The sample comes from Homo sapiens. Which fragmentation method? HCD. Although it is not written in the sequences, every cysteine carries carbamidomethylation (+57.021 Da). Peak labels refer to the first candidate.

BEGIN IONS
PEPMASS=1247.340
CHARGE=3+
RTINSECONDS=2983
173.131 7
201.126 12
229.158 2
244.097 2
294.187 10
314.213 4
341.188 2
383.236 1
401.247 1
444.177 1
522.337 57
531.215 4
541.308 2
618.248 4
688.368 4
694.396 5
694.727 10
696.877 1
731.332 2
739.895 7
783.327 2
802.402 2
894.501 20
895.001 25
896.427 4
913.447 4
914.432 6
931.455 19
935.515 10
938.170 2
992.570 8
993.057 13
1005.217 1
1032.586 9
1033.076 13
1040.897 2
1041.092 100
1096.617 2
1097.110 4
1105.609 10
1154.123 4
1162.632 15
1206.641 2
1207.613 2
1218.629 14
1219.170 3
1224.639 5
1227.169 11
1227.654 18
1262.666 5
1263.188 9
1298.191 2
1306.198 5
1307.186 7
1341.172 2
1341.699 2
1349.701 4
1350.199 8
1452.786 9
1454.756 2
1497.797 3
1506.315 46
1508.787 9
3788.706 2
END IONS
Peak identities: 935.515 is y_8; 739.895 is y_12(2+); 894.501 is y_15(2+); 992.570 is y_17(2+); 1041.092 is y_18(2+); 1105.609 is y_19(2+); 1162.632 is y_20(2+); 1227.169 is y_21(2+); 1262.666 is y_22(2+); 1306.198 is y_23(2+); 1349.701 is y_24(2+); 1506.315 is y_27(2+); 1032.586 is y_18-NH3(2+); 1096.617 is y_19-H2O(2+); 1097.110 is y_19-NH3(2+); 1154.123 is y_20-NH3(2+); 1218.629 is y_21-NH3(2+); 1341.172 is y_24-NH3(2+); 1497.797 is y_27-NH3(2+); 173.131 is int(SL-CO); 201.126 is int(SL); 244.097 is int(EN); 294.187 is int(PPV); 314.213 is int(SLL); 401.247 is int(SLLS); 444.177 is int(AENE); 895.001 is y_15(2+) iso1; 1350.199 is y_24(2+) iso1
Possible identities:
- QMAKLRSLLSSAENEPPVPLVSNWRPPQPINNR as its M+1 isotope (prob. 50%)
- Q[+0.9840]MAKLRSLLSSAENEPPVPLVSNWRPPQPINNR (prob. 40%)
From protein: Carbonic anhydrase 3 (CA3, P07451)
Position in protein: 221-253
Taxon: Homo sapiens
Observed mass: 3738.998 Da (M+1 peak)